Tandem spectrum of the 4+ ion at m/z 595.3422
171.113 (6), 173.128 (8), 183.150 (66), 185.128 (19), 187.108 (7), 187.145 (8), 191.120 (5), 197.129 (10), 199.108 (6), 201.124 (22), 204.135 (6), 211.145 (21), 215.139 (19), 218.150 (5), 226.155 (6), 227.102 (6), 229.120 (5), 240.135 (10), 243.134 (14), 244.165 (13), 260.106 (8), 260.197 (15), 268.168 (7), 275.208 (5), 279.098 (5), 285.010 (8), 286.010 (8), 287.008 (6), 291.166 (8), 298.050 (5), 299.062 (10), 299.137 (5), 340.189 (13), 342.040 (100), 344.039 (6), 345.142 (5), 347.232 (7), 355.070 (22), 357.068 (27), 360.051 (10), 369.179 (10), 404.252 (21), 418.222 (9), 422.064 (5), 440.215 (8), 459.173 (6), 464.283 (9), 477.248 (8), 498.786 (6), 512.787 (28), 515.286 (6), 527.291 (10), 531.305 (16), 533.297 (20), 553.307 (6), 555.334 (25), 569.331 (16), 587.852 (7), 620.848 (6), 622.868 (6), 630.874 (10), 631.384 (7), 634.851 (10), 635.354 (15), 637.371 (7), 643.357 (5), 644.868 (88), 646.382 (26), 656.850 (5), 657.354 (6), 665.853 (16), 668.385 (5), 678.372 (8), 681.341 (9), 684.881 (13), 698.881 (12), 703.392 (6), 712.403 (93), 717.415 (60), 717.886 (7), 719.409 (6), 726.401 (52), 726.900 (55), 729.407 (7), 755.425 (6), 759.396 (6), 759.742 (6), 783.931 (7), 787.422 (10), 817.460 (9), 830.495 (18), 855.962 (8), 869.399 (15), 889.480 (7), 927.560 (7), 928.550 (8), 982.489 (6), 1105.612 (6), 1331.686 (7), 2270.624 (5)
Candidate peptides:
  RNFLFLGRGINYPIALEGSLK, almost certain, 99%
PTMs: none | Chemical formula: C111H176N30O28 | Theoretical neutral mass: 2377.3270 Da | Bonds covered: 14 of 20 | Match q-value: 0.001 | From protein: Glutamine--fructose-6-phosphate aminotransferase [isomerizing] (glmS, A0A0K2GGT3) | Location: 466-486 | Organism: Nitrospira moscoviensis | Observed mass: 2377.340 Da | Order taken from the database: R1-N2, L6-I10, L20-K21
Fragment annotation:
- 260.197: y2
- 347.232: y3
- 404.252: y4
- 418.222: b3
- 464.283: y9^2
- 515.286: y5-18
- 531.305: b4
- 533.297: y5
- 587.852: b10^2
- 644.868: b11^2
- 646.382: y6
- 678.372: b5
- 703.392: y19^3
- 717.415: y7
- 717.886: b12-17^2
- 726.401: b12^2
- 726.900: b12^2 isotope
- 830.495: y8
- 927.560: y9

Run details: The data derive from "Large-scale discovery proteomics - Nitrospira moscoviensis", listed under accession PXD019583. The sample originates from Nitrospira moscoviensis. Recorded for this sample: strain: M-1; genome: NZ_CP011801.1; material: cells; medium: NOB mineral salts medium with nitrite; setting: membrane bioreactor, steady state; extract: membrane protein fraction (DDM solubilised). The proteins underwent trypsin digestion. The measurements were made on Q Exactive.